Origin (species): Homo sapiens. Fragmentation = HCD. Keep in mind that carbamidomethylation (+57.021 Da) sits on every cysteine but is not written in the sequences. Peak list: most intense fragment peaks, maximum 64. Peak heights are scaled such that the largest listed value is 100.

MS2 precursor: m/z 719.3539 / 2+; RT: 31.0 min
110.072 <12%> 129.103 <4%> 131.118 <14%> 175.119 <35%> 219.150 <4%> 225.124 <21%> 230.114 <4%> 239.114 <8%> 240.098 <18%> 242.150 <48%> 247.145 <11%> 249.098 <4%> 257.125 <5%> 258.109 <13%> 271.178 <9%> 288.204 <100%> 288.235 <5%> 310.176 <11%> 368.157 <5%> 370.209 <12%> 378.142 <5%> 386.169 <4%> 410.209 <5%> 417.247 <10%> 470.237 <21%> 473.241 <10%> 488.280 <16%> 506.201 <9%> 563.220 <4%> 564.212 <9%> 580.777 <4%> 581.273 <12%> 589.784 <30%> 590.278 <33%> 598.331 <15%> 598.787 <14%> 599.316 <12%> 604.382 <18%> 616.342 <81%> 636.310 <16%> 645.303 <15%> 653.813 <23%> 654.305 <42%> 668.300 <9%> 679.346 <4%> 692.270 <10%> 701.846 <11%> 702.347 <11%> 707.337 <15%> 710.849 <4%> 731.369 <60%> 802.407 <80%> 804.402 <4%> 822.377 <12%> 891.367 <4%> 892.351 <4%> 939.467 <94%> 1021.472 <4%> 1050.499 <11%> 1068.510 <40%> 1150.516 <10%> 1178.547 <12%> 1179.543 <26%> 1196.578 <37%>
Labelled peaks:
110.072 imm(H)
175.119 y1
225.124 b2-NH3
230.114 internal QE-CO
240.098 internal QE-H2O
242.150 b2
257.125 internal QQ
258.109 internal QE
271.178 y2-NH3
288.204 y2
368.157 internal QQE-H2O
370.209 b3
386.169 internal QQE
417.247 y3
470.237 y8(2+)
488.280 y4
589.784 y10-H2O(2+)
590.278 y10-NH3(2+)
598.331 y5-H2O
598.787 y10(2+)
599.316 y5-NH3
616.342 y5
636.310 b5
653.813 y11-H2O(2+)
654.305 y11-NH3(2+)
710.849 p-NH3(2+)
731.369 y6
802.407 y7
822.377 b7
939.467 y8
1021.472 b9
1050.499 y9-H2O
1068.510 y9
1150.516 b10
1178.547 y10-H2O
1179.543 y10-NH3
1196.578 y10
Rank 1: IQQEHADQAEIR
Match probability: 90%
Mods: none
Theoretical neutral mass: 1436.7008 Da
Mass error: -5.3 ppm
Explained intensity: 81%
Bond coverage: 10 of 11
Observed mass: 1436.693 Da
Order taken from the database: I1-Q2